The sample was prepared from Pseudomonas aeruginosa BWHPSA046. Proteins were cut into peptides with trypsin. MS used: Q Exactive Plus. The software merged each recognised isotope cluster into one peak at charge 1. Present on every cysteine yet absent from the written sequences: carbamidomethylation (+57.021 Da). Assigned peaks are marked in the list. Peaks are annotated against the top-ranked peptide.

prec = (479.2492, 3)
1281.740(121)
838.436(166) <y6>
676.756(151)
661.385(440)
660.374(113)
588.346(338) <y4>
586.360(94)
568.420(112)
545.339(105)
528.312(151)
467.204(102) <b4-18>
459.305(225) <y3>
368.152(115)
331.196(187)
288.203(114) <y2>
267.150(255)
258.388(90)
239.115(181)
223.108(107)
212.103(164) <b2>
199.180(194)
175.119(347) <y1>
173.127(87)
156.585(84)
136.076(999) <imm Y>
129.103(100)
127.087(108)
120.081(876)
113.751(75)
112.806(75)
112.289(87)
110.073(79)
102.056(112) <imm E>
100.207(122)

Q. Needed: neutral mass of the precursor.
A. By the relation M = (m/z − 1.00728) × 3, M is 1434.726 Da.

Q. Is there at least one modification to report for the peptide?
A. Yes, as follows: carbamylation on K9.

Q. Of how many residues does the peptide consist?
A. 11 residues long.

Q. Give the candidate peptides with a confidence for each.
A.
  NPSWLSYEK(carb)LR: high

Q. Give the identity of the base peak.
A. Identity of m/z 136.076: imm Y - the immonium ion of tyrosine.

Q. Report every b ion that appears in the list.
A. b2.

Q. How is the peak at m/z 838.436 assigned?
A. Assignment for m/z 838.436: y6, i.e. the last 6 residues (SYEKLR), charge 1+.